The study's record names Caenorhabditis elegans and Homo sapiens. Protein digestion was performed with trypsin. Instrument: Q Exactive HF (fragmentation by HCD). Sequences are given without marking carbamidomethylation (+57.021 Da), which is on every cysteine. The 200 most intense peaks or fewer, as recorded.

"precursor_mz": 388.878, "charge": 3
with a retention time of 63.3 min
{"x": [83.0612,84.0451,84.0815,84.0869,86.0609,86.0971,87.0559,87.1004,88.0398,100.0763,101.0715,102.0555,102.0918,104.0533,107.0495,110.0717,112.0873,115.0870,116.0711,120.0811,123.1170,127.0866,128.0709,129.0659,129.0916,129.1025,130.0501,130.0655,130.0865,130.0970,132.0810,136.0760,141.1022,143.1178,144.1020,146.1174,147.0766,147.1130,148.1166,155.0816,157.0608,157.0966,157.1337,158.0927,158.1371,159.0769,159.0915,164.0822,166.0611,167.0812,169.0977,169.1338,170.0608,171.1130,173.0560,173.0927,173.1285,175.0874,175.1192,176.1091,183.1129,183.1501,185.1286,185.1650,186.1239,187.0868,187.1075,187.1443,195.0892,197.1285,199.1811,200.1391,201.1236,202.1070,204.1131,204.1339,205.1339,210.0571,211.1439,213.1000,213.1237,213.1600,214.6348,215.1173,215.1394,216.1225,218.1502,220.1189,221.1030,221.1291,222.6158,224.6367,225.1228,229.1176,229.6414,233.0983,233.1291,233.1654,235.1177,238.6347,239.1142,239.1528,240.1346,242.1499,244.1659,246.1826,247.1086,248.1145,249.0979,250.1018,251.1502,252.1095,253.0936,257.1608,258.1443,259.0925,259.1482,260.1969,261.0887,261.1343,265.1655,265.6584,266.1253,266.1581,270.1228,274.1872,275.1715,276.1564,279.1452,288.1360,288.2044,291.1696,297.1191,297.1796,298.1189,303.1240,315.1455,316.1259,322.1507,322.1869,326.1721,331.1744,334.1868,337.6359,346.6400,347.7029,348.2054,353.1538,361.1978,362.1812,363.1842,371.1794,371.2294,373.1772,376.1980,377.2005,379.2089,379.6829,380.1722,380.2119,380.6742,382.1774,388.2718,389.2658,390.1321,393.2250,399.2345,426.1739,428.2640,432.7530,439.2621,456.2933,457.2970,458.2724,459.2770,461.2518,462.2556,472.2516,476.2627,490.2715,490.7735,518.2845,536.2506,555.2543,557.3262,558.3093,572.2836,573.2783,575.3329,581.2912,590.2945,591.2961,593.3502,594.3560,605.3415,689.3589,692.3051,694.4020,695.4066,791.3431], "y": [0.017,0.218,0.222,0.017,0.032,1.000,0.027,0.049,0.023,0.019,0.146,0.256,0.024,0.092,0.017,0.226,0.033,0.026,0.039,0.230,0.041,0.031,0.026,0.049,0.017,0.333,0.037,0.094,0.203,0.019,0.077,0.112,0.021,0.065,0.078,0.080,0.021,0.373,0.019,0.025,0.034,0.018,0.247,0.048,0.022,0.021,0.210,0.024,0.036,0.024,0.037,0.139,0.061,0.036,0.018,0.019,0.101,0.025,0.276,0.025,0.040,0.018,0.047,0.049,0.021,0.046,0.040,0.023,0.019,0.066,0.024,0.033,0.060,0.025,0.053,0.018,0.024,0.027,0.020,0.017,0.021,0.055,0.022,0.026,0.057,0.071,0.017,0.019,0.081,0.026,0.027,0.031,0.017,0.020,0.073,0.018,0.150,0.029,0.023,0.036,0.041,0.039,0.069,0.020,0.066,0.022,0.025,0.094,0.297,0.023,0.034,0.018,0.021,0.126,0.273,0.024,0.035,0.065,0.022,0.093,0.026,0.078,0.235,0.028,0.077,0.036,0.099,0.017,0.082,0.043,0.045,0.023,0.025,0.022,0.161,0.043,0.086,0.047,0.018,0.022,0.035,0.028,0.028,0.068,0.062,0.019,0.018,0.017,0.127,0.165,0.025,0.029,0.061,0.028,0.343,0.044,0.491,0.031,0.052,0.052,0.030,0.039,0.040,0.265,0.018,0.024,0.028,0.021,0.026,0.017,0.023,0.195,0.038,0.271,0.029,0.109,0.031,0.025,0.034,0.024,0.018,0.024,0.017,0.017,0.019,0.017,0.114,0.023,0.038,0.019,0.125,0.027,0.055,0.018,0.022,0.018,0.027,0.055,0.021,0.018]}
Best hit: QHLPVEWQK (very strong, 99%)
PTMs: none
Formula: C54H81N15O14
Calculated monoisotopic mass: 1163.6087 Da
Matched intensity: 43%
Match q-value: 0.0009
Taxon: Caenorhabditis elegans
Precursor neutral mass: 1163.612 Da
Peak labels: immonium E-H2O (84.05) | immonium K-NH3 (84.08) | immonium L/I (86.10) | immonium L/I M+1 (87.10) | a1 (101.07) | immonium E (102.06) | immonium H (110.07) | y1-H2O (129.10) | y1-NH3 (130.09) | y1 (147.11) | y1 M+1 (148.12) | immonium W (159.09) | y3-NH3^2 (222.62) | b4^2 (238.63) | b2-H2O (248.11) | b2-NH3 (249.10) | b2-NH3 M+1 (250.10) | y2-H2O (257.16) | y2-NH3 (258.14) | y2-NH3 M+1 (259.15) | b2 (266.13) | y2 (275.17) | internal PVE (326.17) | internal HLP (348.21) | b3-H2O (361.20) | b3-NH3 (362.18) | b3-NH3 M+1 (363.18) | b3 (379.21) | b3 M+1 (380.21) | y3 (461.25) | y3 M+1 (462.26) | b4 (476.26) | b5-H2O (557.33) | b5-NH3 (558.31) | y4-H2O (572.28) | b5 (575.33) | y4 (590.29) | y4 M+1 (591.30) | y5 (689.36)